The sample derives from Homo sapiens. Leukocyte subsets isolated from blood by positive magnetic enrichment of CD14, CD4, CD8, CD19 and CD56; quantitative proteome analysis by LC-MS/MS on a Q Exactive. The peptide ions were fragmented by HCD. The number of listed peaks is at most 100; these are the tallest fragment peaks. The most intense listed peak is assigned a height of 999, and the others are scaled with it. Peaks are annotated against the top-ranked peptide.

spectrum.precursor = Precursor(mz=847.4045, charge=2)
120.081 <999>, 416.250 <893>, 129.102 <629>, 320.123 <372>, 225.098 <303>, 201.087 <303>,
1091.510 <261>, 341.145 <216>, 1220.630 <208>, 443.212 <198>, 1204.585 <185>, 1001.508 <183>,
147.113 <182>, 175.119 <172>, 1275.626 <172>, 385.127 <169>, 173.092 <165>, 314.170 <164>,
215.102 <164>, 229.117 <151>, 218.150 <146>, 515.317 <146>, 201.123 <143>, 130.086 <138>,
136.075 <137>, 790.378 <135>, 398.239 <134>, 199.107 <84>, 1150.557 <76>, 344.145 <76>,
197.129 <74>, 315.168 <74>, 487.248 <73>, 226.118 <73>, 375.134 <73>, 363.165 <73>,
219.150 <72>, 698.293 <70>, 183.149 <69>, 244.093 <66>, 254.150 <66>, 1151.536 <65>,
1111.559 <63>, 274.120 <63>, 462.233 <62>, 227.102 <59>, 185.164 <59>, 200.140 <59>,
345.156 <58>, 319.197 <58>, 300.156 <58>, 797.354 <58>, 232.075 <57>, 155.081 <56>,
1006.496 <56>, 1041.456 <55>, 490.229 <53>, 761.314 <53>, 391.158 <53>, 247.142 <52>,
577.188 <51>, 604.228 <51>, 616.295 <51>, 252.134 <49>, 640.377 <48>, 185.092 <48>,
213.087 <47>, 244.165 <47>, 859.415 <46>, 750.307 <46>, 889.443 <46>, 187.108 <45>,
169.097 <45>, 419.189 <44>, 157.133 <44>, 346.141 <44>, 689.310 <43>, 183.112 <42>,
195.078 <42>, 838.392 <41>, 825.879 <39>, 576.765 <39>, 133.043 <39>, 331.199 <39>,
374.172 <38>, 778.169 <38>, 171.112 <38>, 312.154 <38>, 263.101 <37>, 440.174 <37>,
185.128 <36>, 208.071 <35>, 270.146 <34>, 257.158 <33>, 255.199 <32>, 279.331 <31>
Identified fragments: y1 (147.113), y2 (218.150), y3 (319.197), y4 (416.250), y5 (515.317), y7 (790.378), y8 (889.443), y10 (1091.510), y11 (1204.585), y12 (1275.626), b3 (320.123), b4 (419.189), b5 (490.229), y1-H2O (129.102), y1-NH3 (130.086), y2-H2O (200.140), y2-NH3 (201.123), y4-H2O (398.239), a5 (462.233), internal-PTA-H2O (252.134), internal-PTA (270.146), internal-DVP (312.154), internal-DVC(cam) (375.134), immonium F (120.081), immonium C(cam) (133.043)
Best hit: GDFVALSDVC(cam)DVPTAK, probability 99%
PTMs: carbamidomethylation on C10 | Formula: C73H116N18O26S | Calculated monoisotopic mass: 1692.8029 Da | Precursor error: -5.0 ppm | Share of listed intensity explained: 48% | Cleavages seen: 11 of 15 | Protein match: Bifunctional purine biosynthesis protein ATIC (ATIC, P31939) | Position in protein: 316-331 | Neutral mass: 1692.794 Da | Residues whose order the peaks leave open: G1-F3, S7-D8, C10-D11